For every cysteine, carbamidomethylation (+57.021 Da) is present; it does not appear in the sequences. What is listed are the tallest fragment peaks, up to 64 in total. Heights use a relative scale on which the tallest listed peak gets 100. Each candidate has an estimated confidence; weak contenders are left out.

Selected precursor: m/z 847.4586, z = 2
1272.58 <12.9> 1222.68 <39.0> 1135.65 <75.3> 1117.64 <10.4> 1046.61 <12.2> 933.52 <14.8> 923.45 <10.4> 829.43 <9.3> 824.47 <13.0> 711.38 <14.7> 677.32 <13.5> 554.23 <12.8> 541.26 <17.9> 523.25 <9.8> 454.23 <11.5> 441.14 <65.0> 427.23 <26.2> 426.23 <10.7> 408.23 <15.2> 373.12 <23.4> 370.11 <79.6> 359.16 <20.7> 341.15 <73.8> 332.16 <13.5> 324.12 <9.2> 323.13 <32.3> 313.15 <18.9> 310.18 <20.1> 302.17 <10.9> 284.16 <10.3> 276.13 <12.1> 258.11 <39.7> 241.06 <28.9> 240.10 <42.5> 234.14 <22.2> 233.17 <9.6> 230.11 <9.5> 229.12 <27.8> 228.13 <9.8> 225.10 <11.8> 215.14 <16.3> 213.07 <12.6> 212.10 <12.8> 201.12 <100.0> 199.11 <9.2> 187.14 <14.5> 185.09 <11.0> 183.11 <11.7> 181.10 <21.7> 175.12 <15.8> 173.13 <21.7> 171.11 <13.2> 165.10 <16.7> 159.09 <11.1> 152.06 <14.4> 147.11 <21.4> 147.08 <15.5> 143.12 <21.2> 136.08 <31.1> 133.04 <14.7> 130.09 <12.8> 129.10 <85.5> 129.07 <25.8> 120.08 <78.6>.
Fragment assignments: y4+ 427.23, y7+ +NGL 711.38, y8+ +I 824.47, y11+ +PTI 1135.65, y12+ +S 1222.68, b2+ +EQ 258.11, b3+ +T 359.16, y11-H2O+ 1117.64, b2-H2O+ 240.10, b3-H2O+ 341.15, b4-H2O+ 454.23, b5-H2O+ 541.26, a2+ 230.11, int. TLS 302.17
Call: EQTLSPTIINGLHSIA, probability 0.90
Formula: C74H124N20O25 | Precursor mass error: -1.2 ppm | Cleavages seen: 7 of 15 | From protein: Protein transport protein Sec31A (Sec31a, Q3UPL0) | Termini: one end was not made by the enzyme

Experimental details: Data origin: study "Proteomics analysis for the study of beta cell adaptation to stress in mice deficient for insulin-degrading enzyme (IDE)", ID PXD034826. The sample was obtained from Mus musculus. Proteins were subjected to digestion with trypsin. The mass spectrometer used for acquisition was timsTOF. Where isotope peaks gave a fragment's charge, it was converted to its singly charged m/z.